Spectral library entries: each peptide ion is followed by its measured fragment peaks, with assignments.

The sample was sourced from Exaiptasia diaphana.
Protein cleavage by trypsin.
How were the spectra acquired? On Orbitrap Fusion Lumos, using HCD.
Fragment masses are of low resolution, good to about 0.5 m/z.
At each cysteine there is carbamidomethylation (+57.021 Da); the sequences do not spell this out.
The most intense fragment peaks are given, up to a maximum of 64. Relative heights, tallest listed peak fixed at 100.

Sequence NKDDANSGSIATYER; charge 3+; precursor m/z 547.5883
120.2 22
129.1 56
130.1 14
136.1 60 imm Y
147.2 20
173.1 17
175.2 40 y1
186.2 19
187.2 17
223.1 18
226.2 14 b2-NH3
257.2 13
288.2 24
373.3 25 b7²⁺
391.2 21
401.3 17
411.5 12
416.4 18
436.5 14
448.0 13
455.5 13
467.3 24 y3
468.3 16
470.5 14
478.8 14
486.2 15
491.3 20
503.3 14
506.8 14
513.5 15
516.4 14
517.3 13
529.4 23
530.4 75
537.7 18
538.6 34
539.4 21
544.3 14 b5
560.3 12
568.4 52 y4
569.4 19 y4 isotope
601.6 17
614.4 28
621.3 18 y5-H2O
639.4 100 y5
640.4 33 y5 isotope
641.4 29
642.4 15
658.4 15 b6
659.4 77
721.5 19
723.4 13
752.4 20 y6
766.4 15
822.5 27 y7-NH3
836.4 21
837.4 15
839.5 16 y7
861.5 13
871.4 24 b9-H2O
872.4 14 b9-H2O isotope
889.5 20 b9
909.5 21
966.5 15
Match probability: 99%

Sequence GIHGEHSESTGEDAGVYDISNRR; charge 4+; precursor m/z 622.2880
129.2 69
136.1 19 imm Y
143.1 35 a2
175.2 18 y1
215.2 45
243.2 24
302.3 16
316.3 20 b6²⁺
323.5 32 y5²⁺
359.9 18 b7²⁺
397.3 33
410.4 19
415.3 17
424.4 24 b8²⁺
425.4 17
458.8 19
468.1 25
498.7 19
500.2 16
507.4 16
508.6 20
524.5 23
525.4 86
526.3 39
540.5 27 y9²⁺
541.4 19
550.9 51
557.0 17
560.6 21
561.6 19
575.8 76 y10²⁺
576.6 30
579.6 18
580.4 32
596.4 43
597.4 25
600.4 42
604.4 26
605.4 19
612.5 33
613.7 83
614.4 24
617.8 18
631.4 18 b6
633.6 38 y11²⁺
652.5 17 b19³⁺
698.0 22 y12²⁺
709.5 18
726.6 100 y13²⁺
727.5 45
739.5 40
758.4 20
767.0 24
773.0 62 y21³⁺
775.6 23
777.1 45 y14²⁺
802.7 26
820.7 87 y15²⁺
821.5 22
886.4 16
897.5 21
902.5 35
928.7 28 y17²⁺
1003.6 44
Match probability: 99%